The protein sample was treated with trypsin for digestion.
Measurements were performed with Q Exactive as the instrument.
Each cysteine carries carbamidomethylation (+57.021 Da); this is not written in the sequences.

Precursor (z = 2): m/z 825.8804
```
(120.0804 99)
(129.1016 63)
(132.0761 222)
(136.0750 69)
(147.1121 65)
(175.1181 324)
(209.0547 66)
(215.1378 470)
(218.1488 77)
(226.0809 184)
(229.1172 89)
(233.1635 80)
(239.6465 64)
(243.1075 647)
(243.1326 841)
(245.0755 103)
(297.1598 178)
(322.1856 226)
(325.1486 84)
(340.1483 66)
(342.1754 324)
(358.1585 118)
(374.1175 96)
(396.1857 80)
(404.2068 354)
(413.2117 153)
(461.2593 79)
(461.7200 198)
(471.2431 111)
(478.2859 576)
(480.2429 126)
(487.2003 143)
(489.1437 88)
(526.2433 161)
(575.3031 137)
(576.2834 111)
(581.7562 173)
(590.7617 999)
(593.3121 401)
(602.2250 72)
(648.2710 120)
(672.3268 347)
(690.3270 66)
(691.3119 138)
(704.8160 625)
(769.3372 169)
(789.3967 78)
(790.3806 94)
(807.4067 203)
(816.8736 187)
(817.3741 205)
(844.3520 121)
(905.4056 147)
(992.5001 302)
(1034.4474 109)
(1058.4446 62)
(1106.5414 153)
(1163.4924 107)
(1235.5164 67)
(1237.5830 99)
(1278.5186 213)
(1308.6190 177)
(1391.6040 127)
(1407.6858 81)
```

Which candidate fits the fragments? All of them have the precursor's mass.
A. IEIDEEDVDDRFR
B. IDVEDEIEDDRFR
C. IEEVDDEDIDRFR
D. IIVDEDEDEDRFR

Selected: A, IEIDEEDVDDRFR. A count of matched b and y ions gives 16 for A, 7 for B, 10 for C and 6 for D.

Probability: 0.99
Explained peaks: 120.0804 (Imm-F), 175.1181 (y_1), 215.1378 (a_2), 229.1172 (int. ID), 243.1326 (b_2), 245.0755 (int. DE), 322.1856 (y_2), 340.1483 (int. EID-18), 358.1585 (int. EID), 374.1175 (int. DEE), 404.2068 (y_6^2), 461.2593 (y_3-17), 461.7200 (y_7^2), 471.2431 (b_4), 478.2859 (y_3), 487.2003 (int. EIDE), 489.1437 (int. DEED), 526.2433 (y_8^2), 575.3031 (y_4-18), 576.2834 (y_4-17), 581.7562 (y_9-18^2), 590.7617 (y_9^2), 593.3121 (y_4), 648.2710 (y_10^2), 690.3270 (y_5-18), 691.3119 (y_5-17), 704.8160 (y_11^2), 769.3372 (y_12^2), 789.3967 (y_6-18), 790.3806 (y_6-17), 807.4067 (y_6), 816.8736 (parent-18^2), 817.3741 (parent-17^2), 844.3520 (b_7), 905.4056 (y_7-17), 1034.4474 (y_8-17), 1058.4446 (b_9), 1163.4924 (y_9-17), 1278.5186 (y_10-17), 1391.6040 (y_11-17)